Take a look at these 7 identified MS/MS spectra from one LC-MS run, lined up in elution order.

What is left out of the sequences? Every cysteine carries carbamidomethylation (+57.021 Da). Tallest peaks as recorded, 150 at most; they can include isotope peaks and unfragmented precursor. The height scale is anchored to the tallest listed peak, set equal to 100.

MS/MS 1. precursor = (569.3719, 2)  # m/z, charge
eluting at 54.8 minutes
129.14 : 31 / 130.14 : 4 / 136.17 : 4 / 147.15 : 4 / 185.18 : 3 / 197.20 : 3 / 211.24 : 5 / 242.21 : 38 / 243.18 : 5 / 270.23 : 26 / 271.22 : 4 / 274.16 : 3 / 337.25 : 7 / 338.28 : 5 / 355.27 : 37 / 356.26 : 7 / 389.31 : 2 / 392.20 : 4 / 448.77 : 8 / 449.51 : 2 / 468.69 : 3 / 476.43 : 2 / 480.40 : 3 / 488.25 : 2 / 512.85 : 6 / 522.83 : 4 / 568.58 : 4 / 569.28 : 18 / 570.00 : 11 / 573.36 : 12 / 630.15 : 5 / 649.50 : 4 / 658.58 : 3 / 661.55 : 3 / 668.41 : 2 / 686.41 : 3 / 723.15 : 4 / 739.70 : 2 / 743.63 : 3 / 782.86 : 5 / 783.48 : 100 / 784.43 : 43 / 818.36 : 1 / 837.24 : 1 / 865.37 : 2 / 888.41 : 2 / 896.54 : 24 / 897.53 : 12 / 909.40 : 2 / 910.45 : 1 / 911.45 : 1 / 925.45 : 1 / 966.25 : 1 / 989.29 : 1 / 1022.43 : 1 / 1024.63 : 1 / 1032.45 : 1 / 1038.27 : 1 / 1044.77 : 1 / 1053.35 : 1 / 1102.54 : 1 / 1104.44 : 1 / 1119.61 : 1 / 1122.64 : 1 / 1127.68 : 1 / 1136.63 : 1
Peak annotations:
m/z 129.14: y1-18
m/z 147.15: y1
m/z 242.21: b2
m/z 270.23: b5-18^2
m/z 355.27: b3 or y3
m/z 448.77: y8^2
m/z 512.85: y9^2
m/z 783.48: y7
m/z 784.43: y7 iso1
m/z 896.54: y8
m/z 897.53: y8 iso1
What it could be:
1. IKLTTLLAHK 0.90
Formula: C53H96N14O13 | Calculated monoisotopic mass: 1136.7281 Da | Error: +1.0 ppm | Measured neutral mass: 1136.729 Da

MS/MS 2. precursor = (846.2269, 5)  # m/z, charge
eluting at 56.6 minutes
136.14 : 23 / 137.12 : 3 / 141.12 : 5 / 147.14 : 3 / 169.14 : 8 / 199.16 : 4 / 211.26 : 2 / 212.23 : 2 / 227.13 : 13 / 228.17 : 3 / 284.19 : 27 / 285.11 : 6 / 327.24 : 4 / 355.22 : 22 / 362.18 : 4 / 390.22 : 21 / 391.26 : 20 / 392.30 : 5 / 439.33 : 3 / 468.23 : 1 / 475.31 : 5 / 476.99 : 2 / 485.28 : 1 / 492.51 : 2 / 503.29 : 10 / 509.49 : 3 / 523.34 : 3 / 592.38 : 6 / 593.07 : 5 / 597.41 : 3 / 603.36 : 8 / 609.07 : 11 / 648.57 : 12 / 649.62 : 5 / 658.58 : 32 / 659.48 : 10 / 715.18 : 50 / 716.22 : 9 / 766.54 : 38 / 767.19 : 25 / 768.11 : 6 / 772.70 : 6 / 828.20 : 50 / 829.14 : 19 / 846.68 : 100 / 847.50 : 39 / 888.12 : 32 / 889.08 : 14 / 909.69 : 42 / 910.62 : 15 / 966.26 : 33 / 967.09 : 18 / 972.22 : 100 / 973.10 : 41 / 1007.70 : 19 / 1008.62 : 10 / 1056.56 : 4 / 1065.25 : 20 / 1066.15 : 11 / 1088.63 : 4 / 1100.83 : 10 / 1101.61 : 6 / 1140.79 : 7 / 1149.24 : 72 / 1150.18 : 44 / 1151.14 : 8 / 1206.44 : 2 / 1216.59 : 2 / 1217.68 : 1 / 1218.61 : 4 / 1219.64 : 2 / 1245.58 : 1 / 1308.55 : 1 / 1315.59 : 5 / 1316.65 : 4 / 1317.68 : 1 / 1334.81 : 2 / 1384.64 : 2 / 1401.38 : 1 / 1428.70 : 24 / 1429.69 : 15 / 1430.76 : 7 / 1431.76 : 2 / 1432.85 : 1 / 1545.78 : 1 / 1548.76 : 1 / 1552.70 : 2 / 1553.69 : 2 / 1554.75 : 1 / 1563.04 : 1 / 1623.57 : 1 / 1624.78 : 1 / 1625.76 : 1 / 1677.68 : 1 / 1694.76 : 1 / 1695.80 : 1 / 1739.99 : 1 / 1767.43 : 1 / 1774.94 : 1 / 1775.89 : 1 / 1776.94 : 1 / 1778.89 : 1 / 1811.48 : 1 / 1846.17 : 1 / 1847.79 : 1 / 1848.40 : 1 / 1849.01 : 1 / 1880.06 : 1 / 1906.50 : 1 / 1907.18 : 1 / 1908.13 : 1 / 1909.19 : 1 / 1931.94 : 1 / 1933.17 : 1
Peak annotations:
m/z 136.14: imm(Y)
m/z 147.14: y1
m/z 439.33: b4
m/z 597.41: b6
m/z 603.36: y5
m/z 609.07: b12^2
m/z 658.58: b13^2
m/z 715.18: b14^2
m/z 766.54: y22^3
m/z 828.20: b16^2
m/z 888.12: y16^2
m/z 909.69: b17^2
m/z 966.26: b18^2
m/z 972.22: y18^2
m/z 1007.70: y19^2
m/z 1065.25: y20^2
m/z 1088.63: b11
m/z 1100.83: y21^2
m/z 1149.24: y22^2
m/z 1216.59: b12
m/z 1217.68: b12 iso1
m/z 1218.61: y11
m/z 1219.64: y11 iso1
m/z 1428.70: b14
m/z 1429.69: b14 iso1
What it could be:
1. SLHTASPSHGIQVLPEYLPADAPAPDQTDSSGQKKPDPFK 0.99
Formula: C187H288N50O62 | Calculated monoisotopic mass: 4226.0920 Da | Error: +1.4 ppm | Measured neutral mass: 4226.098 Da

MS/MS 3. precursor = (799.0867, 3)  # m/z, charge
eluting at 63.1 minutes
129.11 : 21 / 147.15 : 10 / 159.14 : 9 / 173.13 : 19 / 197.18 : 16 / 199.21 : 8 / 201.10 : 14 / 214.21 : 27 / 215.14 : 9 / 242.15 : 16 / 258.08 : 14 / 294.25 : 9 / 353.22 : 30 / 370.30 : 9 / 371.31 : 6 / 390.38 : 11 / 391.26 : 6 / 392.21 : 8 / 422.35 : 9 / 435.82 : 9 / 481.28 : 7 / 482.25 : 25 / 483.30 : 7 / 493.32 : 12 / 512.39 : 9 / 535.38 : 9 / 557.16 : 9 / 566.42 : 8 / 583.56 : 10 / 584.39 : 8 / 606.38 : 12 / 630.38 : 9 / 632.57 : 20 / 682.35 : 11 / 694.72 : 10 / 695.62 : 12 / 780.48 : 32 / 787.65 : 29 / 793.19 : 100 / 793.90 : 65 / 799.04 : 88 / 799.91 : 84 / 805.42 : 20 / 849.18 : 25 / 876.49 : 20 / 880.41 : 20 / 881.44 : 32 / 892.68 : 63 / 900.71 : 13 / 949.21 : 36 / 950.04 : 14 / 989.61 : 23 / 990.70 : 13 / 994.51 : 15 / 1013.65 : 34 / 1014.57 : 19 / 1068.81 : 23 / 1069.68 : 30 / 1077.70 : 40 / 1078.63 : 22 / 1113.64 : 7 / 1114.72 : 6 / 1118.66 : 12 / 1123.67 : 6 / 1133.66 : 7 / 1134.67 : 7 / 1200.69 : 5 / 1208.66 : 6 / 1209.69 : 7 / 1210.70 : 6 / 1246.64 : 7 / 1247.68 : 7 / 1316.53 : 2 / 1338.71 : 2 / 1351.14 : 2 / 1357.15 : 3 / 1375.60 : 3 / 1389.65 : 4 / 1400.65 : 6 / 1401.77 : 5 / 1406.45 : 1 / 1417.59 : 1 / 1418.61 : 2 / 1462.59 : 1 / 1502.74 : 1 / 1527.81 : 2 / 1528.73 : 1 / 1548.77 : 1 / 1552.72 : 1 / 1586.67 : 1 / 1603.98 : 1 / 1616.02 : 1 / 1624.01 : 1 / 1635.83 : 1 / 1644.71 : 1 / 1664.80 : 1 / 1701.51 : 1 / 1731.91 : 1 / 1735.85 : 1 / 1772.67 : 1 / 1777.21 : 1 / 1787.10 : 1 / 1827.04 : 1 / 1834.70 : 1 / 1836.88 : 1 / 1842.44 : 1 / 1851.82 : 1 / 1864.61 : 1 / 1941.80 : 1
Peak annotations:
m/z 129.11: y1-18
m/z 147.15: y1
m/z 214.21: a2
m/z 242.15: b2
m/z 294.25: y2
m/z 353.22: b3-17
m/z 370.30: b3
m/z 422.35: y3
m/z 481.28: b4-18
m/z 482.25: b4-17
m/z 483.30: b4-17 iso1
m/z 493.32: y4
m/z 606.38: y5
m/z 630.38: b11-18^2
m/z 682.35: b6-17
m/z 793.19: precursor-18^3
m/z 805.42: y7
m/z 849.18: y15^2
m/z 876.49: y8
m/z 892.68: y16^2
m/z 949.21: y17^2
m/z 989.61: y9
m/z 990.70: y9 iso1
m/z 1013.65: y18^2
m/z 1068.81: y19-18^2
m/z 1077.70: y19^2
m/z 1118.66: y10
m/z 1246.64: y11
m/z 1389.65: b12-17
What it could be:
1. QLQELSGQHQQELAAQLAQFK 0.99
Formula: C104H167N31O34 | Calculated monoisotopic mass: 2394.2292 Da | Error: +3.8 ppm | Measured neutral mass: 2394.238 Da

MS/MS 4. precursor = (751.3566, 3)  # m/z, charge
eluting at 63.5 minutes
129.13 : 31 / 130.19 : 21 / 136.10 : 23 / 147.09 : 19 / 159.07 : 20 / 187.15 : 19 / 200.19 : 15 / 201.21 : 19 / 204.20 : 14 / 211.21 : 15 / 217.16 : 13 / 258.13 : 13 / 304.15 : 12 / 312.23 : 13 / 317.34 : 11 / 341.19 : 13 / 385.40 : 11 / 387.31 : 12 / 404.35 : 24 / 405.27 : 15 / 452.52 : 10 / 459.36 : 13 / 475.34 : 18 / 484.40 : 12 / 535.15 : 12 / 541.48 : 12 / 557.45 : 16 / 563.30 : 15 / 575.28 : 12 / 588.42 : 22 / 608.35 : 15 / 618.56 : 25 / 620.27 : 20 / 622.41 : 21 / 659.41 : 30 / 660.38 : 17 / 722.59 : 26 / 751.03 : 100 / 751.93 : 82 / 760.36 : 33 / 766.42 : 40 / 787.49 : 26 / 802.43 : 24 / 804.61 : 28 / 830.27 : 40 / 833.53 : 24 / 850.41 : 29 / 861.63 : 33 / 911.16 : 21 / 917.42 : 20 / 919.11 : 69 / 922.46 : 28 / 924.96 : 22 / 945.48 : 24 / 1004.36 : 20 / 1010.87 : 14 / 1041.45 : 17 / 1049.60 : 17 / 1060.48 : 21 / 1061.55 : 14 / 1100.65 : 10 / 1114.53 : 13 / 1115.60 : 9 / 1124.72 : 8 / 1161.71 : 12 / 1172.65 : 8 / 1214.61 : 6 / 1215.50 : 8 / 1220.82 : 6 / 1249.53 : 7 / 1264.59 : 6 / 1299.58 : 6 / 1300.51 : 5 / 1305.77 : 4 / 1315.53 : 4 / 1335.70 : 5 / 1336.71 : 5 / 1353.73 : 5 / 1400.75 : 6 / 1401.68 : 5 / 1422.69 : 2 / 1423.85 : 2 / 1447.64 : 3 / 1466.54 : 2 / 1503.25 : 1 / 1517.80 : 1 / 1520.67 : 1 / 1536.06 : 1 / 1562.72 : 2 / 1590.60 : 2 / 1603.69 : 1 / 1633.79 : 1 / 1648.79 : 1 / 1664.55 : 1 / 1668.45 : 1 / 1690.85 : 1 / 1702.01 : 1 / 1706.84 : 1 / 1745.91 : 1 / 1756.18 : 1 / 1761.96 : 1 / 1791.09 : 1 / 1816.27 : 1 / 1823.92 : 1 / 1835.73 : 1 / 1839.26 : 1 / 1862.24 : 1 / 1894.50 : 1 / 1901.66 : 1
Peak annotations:
m/z 129.13: y1-18
m/z 147.09: y1
m/z 159.07: y3^2
m/z 187.15: y2-17
m/z 204.20: y2
m/z 317.34: y3
m/z 387.31: y4-17
m/z 404.35: y4
m/z 459.36: b10^2
m/z 475.34: y5
m/z 535.15: a6
m/z 563.30: b6
m/z 588.42: y6
m/z 659.41: y7
m/z 787.49: y8
m/z 830.27: b9
m/z 917.42: b10
m/z 924.96: b20^2
m/z 945.48: y10
m/z 1004.36: b11 or y21^2
m/z 1060.48: y11
m/z 1061.55: y11 iso1
m/z 1161.71: y12
m/z 1335.70: y14
m/z 1336.71: y14 iso1
m/z 1422.69: y15
m/z 1423.85: y15 iso1
m/z 1447.64: b16-18
What it could be:
1. TSGSDDPGLSSSTDSAQALASLGK 0.99
Formula: C90H150N26O41 | Calculated monoisotopic mass: 2251.0452 Da | Error: +1.2 ppm | Measured neutral mass: 2251.048 Da

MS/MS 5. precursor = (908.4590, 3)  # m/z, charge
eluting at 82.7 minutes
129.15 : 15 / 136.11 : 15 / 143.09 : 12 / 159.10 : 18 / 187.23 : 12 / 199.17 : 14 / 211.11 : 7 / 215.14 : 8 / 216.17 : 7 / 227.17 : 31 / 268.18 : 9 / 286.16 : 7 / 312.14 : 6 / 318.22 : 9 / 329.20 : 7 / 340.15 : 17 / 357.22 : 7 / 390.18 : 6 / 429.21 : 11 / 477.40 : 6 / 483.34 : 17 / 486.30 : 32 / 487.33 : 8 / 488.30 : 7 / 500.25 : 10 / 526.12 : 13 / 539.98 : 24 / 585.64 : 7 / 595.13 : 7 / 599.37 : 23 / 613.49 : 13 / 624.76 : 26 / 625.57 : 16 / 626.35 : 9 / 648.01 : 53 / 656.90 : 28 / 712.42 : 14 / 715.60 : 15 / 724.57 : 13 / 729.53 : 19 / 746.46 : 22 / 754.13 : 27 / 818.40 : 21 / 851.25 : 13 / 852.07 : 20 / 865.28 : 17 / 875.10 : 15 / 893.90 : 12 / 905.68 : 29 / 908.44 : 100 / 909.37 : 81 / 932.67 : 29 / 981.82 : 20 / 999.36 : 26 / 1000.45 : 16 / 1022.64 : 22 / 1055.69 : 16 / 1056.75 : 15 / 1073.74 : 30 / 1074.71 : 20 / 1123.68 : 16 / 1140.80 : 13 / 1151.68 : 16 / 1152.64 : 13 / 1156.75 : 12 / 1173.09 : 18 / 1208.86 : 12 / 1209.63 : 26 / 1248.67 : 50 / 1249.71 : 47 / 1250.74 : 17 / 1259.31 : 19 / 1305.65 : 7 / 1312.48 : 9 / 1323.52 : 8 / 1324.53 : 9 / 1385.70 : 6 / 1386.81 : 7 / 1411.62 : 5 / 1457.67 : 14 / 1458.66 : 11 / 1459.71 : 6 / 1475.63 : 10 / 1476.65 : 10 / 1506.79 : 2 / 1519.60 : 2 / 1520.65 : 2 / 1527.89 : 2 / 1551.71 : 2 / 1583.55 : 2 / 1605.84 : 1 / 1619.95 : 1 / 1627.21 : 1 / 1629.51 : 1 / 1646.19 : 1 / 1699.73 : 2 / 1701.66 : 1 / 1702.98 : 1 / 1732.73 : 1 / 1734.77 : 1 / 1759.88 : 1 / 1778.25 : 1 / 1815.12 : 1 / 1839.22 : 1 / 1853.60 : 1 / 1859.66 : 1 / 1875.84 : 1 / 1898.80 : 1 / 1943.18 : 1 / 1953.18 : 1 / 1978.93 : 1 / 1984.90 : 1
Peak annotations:
m/z 129.15: y1-18
m/z 136.11: imm(Y)
m/z 187.23: a2
m/z 215.14: b2
m/z 268.18: b3-18
m/z 286.16: b3
m/z 429.21: y4
m/z 483.34: b8^2
m/z 486.30: y5
m/z 487.33: y5 iso1
m/z 539.98: b9^2
m/z 599.37: y6
m/z 613.49: b10^2
m/z 624.76: y11^2
m/z 648.01: b11-18^2
m/z 656.90: b11^2
m/z 729.53: b12-18^2
m/z 746.46: y7
m/z 818.40: b7-18
m/z 851.25: b14^2
m/z 1022.64: y9
m/z 1151.68: y10
m/z 1152.64: y10 iso1
m/z 1248.67: y11
m/z 1249.71: y11 iso1
m/z 1305.65: y22^2
m/z 1411.62: y12
m/z 1457.67: b12-18
m/z 1458.66: b12-18 iso1
m/z 1475.63: b12
m/z 1476.65: b12 iso1
What it could be:
1. LTAFEHHEIFSYPEIYFLGPNAK 0.99
Formula: C131H183N29O35 | Calculated monoisotopic mass: 2722.3431 Da | Error: +4.4 ppm | Measured neutral mass: 2722.355 Da

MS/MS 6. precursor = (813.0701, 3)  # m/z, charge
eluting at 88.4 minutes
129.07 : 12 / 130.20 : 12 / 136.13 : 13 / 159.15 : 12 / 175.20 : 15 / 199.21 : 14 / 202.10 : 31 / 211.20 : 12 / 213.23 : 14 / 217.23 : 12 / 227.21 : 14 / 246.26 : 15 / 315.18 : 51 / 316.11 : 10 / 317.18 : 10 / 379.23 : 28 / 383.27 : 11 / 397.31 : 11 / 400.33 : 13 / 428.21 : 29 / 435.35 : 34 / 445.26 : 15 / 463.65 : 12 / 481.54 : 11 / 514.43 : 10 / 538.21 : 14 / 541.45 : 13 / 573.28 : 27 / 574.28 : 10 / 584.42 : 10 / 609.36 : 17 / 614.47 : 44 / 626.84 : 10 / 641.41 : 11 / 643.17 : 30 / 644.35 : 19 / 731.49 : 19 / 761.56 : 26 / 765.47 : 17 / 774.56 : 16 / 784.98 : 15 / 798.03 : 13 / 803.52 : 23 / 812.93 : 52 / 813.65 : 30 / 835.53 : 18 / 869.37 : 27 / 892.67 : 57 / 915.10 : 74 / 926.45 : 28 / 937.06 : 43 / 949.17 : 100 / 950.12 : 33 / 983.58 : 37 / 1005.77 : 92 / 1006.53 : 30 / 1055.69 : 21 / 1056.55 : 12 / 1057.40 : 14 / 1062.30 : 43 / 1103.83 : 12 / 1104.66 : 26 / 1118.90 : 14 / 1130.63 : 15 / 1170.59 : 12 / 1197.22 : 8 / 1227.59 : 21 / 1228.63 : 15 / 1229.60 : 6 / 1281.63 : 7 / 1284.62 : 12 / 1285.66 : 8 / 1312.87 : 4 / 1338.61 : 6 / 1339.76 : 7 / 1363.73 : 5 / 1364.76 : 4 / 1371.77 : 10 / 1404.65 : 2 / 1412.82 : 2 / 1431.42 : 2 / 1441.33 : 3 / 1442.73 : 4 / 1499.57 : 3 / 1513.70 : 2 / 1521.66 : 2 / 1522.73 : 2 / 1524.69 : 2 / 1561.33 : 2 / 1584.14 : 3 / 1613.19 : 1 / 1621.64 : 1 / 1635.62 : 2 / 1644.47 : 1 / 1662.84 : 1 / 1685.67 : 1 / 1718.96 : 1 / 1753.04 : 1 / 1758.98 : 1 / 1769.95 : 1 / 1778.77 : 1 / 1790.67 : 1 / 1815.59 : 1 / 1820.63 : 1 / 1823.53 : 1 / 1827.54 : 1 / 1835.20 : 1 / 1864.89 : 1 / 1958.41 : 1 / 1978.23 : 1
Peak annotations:
m/z 130.20: b1
m/z 159.15: y3^2
m/z 175.20: y1
m/z 213.23: b4^2 or b2-18
m/z 246.26: y2
m/z 317.18: y3
m/z 428.21: y4-17
m/z 435.35: y8^2
m/z 445.26: y4
m/z 463.65: y9^2
m/z 538.21: b5
m/z 573.28: y5
m/z 574.28: y5 iso1
m/z 609.36: b6
m/z 614.47: y12^2
m/z 643.17: y13^2
m/z 784.98: b17^2
m/z 869.37: y8
m/z 915.10: y19^2
m/z 926.45: y9
m/z 983.58: y10
m/z 1055.69: y22^2
m/z 1130.63: y11
m/z 1227.59: y12
m/z 1228.63: y12 iso1
m/z 1284.62: y13
m/z 1285.66: y13 iso1
m/z 1371.77: y14
m/z 1442.73: y15
m/z 1864.89: b20
What it could be:
1. (ac)-STPPLAPTGMASGPFGGPQAQQAAR 0.99
Formula: C105H165N31O34S | Calculated monoisotopic mass: 2436.1856 Da | Error: +1.2 ppm | Measured neutral mass: 2436.188 Da

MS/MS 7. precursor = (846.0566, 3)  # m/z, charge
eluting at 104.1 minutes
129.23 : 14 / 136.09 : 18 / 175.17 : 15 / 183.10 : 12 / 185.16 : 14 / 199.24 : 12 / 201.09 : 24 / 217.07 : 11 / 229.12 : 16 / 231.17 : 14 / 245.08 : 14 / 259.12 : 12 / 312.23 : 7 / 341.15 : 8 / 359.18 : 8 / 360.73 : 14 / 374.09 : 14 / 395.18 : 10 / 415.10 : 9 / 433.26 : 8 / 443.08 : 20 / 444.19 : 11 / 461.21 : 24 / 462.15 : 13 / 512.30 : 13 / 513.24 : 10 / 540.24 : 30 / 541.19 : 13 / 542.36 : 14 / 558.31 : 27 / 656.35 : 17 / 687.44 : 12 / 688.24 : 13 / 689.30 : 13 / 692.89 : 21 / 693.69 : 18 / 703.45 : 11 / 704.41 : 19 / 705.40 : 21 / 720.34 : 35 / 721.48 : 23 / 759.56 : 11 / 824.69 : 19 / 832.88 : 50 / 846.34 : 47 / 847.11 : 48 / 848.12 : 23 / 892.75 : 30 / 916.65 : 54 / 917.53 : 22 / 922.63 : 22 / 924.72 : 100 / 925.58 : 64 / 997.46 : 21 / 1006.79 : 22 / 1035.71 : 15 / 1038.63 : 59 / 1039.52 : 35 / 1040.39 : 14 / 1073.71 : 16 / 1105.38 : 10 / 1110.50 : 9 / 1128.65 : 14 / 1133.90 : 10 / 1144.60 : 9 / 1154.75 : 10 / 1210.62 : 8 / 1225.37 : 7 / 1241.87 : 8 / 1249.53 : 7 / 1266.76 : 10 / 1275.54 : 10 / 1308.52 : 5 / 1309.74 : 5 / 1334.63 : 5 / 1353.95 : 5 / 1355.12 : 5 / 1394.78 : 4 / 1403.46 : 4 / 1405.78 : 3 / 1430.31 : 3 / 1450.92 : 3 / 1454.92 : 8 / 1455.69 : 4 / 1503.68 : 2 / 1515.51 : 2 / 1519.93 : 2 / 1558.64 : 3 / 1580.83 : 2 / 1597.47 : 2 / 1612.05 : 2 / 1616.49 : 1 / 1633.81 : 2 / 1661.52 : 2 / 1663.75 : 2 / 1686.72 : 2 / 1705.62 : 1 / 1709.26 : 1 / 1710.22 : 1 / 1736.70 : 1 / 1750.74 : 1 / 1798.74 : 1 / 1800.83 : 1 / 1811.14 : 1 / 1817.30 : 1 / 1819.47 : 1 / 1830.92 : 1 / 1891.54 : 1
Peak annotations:
m/z 129.23: y1-18
m/z 231.17: a2 or b4^2
m/z 259.12: b2
m/z 312.23: y5^2
m/z 360.73: y6^2
m/z 374.09: b3
m/z 395.18: y3
m/z 433.26: a4
m/z 443.08: b4-18
m/z 461.21: b4
m/z 540.24: b5-18
m/z 541.19: b5-18 iso1
m/z 558.31: b5
m/z 656.35: b12^2
m/z 689.30: b6
m/z 692.89: y19^3
m/z 703.45: y6-17
m/z 720.34: y6
m/z 832.88: y15^2
m/z 924.72: y17^2
m/z 1038.63: y19^2
What it could be:
1. (pyro)-QFDSPMPSPFHGGSFTLPLDTM(ox)K 0.99
Formula: C115H166N26O35S2 | Calculated monoisotopic mass: 2535.1450 Da | Error: +1.2 ppm | Measured neutral mass: 2535.148 Da

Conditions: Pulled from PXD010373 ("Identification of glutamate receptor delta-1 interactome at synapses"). Sample from Mus musculus. Experimental condition: strain: Swiss; material: brain synaptic membrane fraction; time: postnatal day 15; extract: immunoprecipitation, on-bead tryptic digest. Protein cleavage by trypsin. Data were collected with HCD fragmentation on Orbitrap Fusion Lumos. Fragment masses are of low resolution, good to about 0.5 m/z.